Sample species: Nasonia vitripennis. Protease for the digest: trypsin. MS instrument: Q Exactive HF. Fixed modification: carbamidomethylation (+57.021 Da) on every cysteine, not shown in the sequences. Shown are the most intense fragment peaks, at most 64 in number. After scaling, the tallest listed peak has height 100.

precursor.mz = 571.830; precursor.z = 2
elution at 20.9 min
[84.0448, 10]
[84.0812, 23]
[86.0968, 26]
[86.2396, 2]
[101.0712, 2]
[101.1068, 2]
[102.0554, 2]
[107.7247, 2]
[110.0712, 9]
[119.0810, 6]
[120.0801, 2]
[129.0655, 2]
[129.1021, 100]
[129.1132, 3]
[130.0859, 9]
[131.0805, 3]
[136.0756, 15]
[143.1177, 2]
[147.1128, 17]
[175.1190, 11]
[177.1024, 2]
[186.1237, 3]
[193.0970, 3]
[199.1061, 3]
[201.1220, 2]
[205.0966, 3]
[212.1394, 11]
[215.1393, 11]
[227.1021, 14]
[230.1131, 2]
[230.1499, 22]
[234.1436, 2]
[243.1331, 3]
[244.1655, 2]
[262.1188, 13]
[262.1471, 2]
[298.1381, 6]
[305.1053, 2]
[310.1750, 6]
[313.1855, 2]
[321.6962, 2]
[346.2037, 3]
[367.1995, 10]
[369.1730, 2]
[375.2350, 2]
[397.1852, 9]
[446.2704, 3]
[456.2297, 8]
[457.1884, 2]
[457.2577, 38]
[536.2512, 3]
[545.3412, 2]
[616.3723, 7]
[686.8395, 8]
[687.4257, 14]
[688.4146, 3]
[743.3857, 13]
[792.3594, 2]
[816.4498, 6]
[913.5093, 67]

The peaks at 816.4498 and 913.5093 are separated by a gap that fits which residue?
That is a gap of 97.0595, so it matches proline (P) (residue mass 97.0528).

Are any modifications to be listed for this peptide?
The answer is no.

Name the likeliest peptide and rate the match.
TKPEAAVAISR
How sure: 0.99

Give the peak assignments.
913.5093 is y9 | 457.2577 is y9 2+ | 86.0968 is immonium L/I | 84.0812 is immonium K-NH3 | 230.1499 is b2 | 175.1190 is y1 | 212.1394 is b2-H2O | 84.0448 is immonium E-H2O | 616.3723 is y6 | 816.4498 is y8 | 298.1381 is int(PEA) | 310.1750 is b3-NH3 | 129.1132 is immonium R | 446.2704 is y4 | 375.2350 is y3 | 545.3412 is y5 | 262.1471 is y2 | 102.0554 is immonium E | 313.1855 is int(AAVA) | 101.1068 is immonium K